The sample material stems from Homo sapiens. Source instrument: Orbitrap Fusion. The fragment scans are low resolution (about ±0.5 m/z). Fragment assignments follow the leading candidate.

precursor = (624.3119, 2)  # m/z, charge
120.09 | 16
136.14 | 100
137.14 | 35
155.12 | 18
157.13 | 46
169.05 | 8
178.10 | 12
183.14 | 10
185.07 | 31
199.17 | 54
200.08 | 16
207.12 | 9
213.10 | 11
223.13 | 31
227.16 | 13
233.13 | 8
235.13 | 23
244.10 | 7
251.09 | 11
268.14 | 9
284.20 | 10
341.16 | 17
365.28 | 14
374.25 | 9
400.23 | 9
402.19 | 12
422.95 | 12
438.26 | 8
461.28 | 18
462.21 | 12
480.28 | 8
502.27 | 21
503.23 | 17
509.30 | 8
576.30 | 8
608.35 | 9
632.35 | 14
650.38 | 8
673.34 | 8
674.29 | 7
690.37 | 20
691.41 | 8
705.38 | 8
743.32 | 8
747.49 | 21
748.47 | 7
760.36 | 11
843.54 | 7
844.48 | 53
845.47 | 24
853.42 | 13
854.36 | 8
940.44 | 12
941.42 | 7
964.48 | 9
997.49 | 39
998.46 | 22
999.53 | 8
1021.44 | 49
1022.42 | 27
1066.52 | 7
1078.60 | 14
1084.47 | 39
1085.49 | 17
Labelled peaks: {"155.12": "y1", "402.19": "y3", "632.35": "y5", "760.36": "y6", "964.48": "y8", "1021.44": "y9", "227.16": "b2", "284.20": "b3", "341.16": "b4", "743.32": "y6-NH3", "199.17": "a2", "120.09": "imm. F", "1022.42": "y9 isotope"}
Putative peptide: LLGGFQETC(cam)SK(+8) - 0.99
Molecular formula: C47[13C]6H86N12[15N]2O18S; Intensity explained: 23%; Bond coverage: 7 of 10; From protein: Guanine nucleotide-binding protein-like 3 (GNL3, Q9BVP2); Position in protein: 243-253; Measured neutral mass: 1246.609 Da